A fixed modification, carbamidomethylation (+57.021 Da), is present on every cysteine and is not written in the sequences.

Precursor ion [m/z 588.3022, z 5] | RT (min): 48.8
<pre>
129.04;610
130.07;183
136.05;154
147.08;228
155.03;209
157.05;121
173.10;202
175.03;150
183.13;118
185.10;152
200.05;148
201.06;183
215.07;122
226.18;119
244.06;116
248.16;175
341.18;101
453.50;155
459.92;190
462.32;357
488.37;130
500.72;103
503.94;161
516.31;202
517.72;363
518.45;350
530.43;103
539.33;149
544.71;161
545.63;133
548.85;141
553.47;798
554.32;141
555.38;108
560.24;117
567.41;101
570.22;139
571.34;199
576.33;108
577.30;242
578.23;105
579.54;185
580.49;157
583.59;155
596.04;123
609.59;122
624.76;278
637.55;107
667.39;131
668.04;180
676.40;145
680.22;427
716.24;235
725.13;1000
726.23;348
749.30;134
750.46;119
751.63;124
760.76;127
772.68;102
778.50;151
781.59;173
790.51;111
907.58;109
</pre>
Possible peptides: {"KALQEAHQQALDDLQAEEDKVN[+0.9840]TLTK": "fairly high, 95%"}
Modified residues: deamidation on N22 | Chemical formula: C124H205N35O47 | Calculated mass: 2936.4727 Da | Precursor mass error: +0.6 ppm | Explained intensity: 40% | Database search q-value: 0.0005 | Species: Homo sapiens | Order taken from the database: K1-A2, L3-E5, A6-H7, L11-D12, Q15-K20, T23-L24
Assigned peaks: [(147.08, "y_1"), (248.16, "y_2"), (462.32, "y_4"), (577.30, "y_5"), (676.40, "y_6"), (200.05, "b_2"), (570.22, "b_5"), (778.50, "b_7"), (517.72, "b_9++"), (553.47, "b_10++"), (667.39, "b_12++"), (725.13, "b_13++"), (781.59, "b_14++"), (129.04, "y_1-H2O"), (560.24, "y_5-NH3"), (183.13, "b_2-NH3"), (578.23, "y_5 iso1")]

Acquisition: Sample: Homo sapiens. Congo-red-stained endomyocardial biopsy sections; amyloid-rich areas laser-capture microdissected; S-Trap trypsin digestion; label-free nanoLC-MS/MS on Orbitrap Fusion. Sample details: material: endomyocardial biopsy, amyloid-rich microdissected area; clinical group: cardiac amyloidosis; extract: S-Trap tryptic digest. The digesting enzyme was trypsin. MS/MS on Orbitrap Fusion, fragmentation by HCD. The fragment scans are low resolution (about ±0.5 m/z).